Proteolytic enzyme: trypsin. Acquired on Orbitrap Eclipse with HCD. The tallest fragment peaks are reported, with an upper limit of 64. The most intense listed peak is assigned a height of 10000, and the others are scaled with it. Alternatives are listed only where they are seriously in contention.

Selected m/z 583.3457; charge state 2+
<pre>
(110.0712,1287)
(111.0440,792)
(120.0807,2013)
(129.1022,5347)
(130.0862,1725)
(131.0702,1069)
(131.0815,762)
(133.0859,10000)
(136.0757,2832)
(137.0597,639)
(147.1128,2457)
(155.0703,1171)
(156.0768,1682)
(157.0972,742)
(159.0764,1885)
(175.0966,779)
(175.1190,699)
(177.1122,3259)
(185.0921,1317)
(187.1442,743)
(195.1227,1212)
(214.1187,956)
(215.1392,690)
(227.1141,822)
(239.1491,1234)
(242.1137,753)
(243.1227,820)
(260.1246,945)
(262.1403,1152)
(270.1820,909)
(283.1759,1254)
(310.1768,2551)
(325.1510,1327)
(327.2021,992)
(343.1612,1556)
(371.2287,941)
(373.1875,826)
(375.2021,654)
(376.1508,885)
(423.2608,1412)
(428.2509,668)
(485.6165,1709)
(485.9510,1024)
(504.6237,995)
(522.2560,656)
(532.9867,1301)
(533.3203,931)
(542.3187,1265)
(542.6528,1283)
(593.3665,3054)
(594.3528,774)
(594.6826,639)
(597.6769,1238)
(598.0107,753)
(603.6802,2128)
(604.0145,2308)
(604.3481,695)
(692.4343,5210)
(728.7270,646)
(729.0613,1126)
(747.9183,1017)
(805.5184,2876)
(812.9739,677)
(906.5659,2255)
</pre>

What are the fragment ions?
147.1128 = y1, 310.1768 = y2, 423.2608 = y3, 593.3665 = y5, 692.4343 = y6, 805.5184 = y7, 906.5659 = y8, 159.0764 = b2, 260.1246 = b3, 129.1022 = y1-H2O, 130.0862 = y1-NH3, 242.1137 = b3-H2O, 343.1612 = b4-H2O, 131.0815 = a2, 270.1820 = int. IVG, 371.2287 = int. TIVG, 136.0757 = immonium Y

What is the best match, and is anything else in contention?
1. TGTTIVGIIYK	firm

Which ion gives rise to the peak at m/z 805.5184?
The peak at m/z 805.5184 comes from y7, that is, the last 7 residues (IVGIIYK), charge 1+.

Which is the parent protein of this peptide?
Proteasome subunit beta (Prosbeta2, O17312), residues 38 to 48.